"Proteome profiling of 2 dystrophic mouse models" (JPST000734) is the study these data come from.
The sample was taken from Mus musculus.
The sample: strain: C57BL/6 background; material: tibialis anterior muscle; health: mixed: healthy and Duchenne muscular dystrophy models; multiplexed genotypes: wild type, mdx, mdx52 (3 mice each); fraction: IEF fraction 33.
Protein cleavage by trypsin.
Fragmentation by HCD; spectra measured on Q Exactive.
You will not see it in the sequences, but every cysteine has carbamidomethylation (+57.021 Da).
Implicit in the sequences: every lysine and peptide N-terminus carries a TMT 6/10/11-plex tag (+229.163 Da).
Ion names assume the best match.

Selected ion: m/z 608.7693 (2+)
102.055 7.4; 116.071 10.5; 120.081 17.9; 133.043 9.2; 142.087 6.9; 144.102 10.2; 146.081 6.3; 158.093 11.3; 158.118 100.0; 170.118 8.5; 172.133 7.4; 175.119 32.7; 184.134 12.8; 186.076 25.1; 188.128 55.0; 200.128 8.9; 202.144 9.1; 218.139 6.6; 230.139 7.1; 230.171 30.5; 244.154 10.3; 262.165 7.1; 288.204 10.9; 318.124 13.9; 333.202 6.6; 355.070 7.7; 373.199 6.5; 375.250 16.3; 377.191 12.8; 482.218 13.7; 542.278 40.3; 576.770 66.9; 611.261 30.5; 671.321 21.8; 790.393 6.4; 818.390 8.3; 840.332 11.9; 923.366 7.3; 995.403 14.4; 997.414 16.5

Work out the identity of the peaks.
y1 +R (175.119) | y3 +FC (482.218) | y4 +E (611.261) | y7 +GGD (840.332) | y1-NH3 (158.093) | y2-NH3 (318.124) | b4-CH4SO (542.278) | b5-CH4SO (671.321) | b6-CH4SO (818.390) | parent-CH4SO²⁺ (576.770) | imm. E (102.055) | imm. F (120.081) | imm. C(cam) (133.043) | tag ion (230.171)

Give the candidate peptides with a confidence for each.
M(+15.99)GGDEFCR 99%

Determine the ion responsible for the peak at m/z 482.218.
Identity of m/z 482.218: y3 - the last 3 residues (FCR), charge 1+.

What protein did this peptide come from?
Atlastin-2 (Atl2, Q6PA06), residues 435 to 442.

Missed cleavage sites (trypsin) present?
No, none.